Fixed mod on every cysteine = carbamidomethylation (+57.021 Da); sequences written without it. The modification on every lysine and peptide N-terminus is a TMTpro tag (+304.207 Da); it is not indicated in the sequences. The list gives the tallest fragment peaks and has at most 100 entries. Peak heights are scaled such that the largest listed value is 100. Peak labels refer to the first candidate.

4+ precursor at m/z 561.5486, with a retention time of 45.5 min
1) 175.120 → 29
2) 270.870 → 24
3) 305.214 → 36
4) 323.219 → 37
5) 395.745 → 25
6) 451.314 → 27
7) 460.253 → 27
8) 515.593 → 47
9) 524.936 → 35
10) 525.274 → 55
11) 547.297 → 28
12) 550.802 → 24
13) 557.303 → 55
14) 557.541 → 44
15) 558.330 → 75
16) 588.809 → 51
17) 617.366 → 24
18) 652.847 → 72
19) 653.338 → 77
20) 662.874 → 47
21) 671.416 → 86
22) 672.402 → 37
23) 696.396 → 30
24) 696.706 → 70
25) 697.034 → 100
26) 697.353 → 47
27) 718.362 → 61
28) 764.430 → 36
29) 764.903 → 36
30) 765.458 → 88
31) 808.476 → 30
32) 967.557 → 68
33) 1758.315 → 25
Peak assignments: 175.120 = y1 | 558.330 = y5 | 671.416 = y6 | 808.476 = y7 | 395.745 = b4^2+ | 460.253 = b5^2+ | 588.809 = b7^2+ | 652.847 = b8^2+ | 718.362 = b9^2+ | 524.936 = b10^3+ | 557.303 = prec-17^4+ | 305.214 = whole tag | 525.274 = b10^3+ isotope
Proposed peptide: RSELEEQQMHLNVGLR (prob. 0.99)
Elemental formula: C88[13C]7H160N28[15N]2O30S | Explained intensity: 41% | Bonds covered: 8 of 15 | Observed mass: 2242.165 Da | Order taken from the database: R1-L4, E6-Q7, N12-L15

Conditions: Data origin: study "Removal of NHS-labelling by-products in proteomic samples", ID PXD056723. Species in the dataset: Homo sapiens and Bos taurus. Recorded for this sample: strain: Expi293; material: cell line tryptic peptides; treatment: Tris quench. The digestion used trypsin. The instrument was Orbitrap Ascend, and the fragmentation method was HCD.